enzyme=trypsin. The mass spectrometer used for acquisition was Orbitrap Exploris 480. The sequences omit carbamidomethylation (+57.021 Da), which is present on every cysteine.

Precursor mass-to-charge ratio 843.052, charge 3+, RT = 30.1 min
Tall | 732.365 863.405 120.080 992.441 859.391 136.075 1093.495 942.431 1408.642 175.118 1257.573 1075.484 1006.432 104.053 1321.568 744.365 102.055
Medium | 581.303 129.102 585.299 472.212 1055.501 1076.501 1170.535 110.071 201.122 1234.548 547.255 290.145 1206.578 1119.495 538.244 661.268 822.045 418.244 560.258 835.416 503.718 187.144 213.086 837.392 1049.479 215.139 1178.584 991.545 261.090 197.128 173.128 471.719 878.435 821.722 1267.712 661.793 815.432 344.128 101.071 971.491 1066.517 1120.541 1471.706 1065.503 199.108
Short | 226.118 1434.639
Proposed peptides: {"AREDIFMETLSDIM[+15.9949]DYYKDR": "99%"}
Modified residues: oxidation on M14
Elemental formula: C109H167N27O38S2
Calculated monoisotopic mass: 2526.1407 Da
Share of listed intensity explained: 82%
Bond coverage: 16 of 19
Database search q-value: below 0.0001
Neutral mass: 2526.134 Da
Fragment annotation: 102.055 (immonium E), 104.053 (immonium M), 120.080 (immonium F), 136.075 (immonium Y), 173.128 (internal LS-CO), 175.118 (y1), 187.144 (internal TL-CO), 197.128 (internal TL-H2O), 201.122 (internal LS), 215.139 (internal TL), 261.090 (internal ME), 290.145 (y2), 418.244 (y3), 471.719 (y7-CH4SO 2+), 472.212 (b4), 503.718 (y7 2+), 538.244 (b9-H2O 2+), 547.255 (b9 2+), 560.258 (y8 2+), 581.303 (y4), 585.299 (b5), 732.365 (b6), 744.365 (y5), 821.722 (precursor-CH4SO 3+), 835.416 (a7), 859.391 (y6), 863.405 (b7), 942.431 (y7-CH4SO), 992.441 (b8), 1006.432 (y7), 1065.503 (a9), 1075.484 (b9-H2O), 1093.495 (b9), 1119.495 (y8), 1170.535 (y9-CH4SO), 1178.584 (a10), 1206.578 (b10), 1234.548 (y9), 1257.573 (y10-CH4SO), 1321.568 (y10), 1408.642 (b12), 1434.639 (y11), 1471.706 (y12-CH4SO)